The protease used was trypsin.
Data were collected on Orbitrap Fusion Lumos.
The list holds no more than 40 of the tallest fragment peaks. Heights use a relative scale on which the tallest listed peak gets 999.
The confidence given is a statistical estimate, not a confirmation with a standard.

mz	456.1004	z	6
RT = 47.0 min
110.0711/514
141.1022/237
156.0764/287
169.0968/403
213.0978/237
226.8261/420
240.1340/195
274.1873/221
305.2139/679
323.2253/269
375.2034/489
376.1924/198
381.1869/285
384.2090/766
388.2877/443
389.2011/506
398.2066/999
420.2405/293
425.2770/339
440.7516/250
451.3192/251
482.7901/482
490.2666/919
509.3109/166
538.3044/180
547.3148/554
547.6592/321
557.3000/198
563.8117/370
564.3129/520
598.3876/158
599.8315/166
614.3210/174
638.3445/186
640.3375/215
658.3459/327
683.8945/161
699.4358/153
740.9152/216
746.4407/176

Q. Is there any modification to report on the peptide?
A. Yes, the following: a TMTpro tag on the N-terminus, a TMTpro tag on K9 and a TMTpro tag on K13.

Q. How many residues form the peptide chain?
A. The peptide has 15 residues.

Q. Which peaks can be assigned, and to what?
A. 425.2770 y4^2+, 482.7901 y5^2+ +D, 547.3148 y6^2+ +E, 509.3109 y7^3+ +K[TMTpro], 420.2405 b1 +[TMTpro]-D, 557.3000 b2 +H, 658.3459 b3 +T, 398.2066 b4^2+ +H, 490.2666 b6^2+ +LA, 538.3044 y6-H2O^2+, 640.3375 b3-H2O, 389.2011 b4-H2O^2+, 110.0711 imm H, 305.2139 whole tag

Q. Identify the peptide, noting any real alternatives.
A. {"[TMTpro]-DHTHLALNK[TMTpro]EDEK[TMTpro]IR": 0.99}

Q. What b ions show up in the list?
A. b1, b2, b3, b4 and b6.

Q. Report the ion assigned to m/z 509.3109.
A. Ion y7^3+ is the peak at m/z 509.3109: the last 7 residues (KEDEKIR), charge 3+.

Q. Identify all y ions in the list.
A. y4, y5, y6 and y7.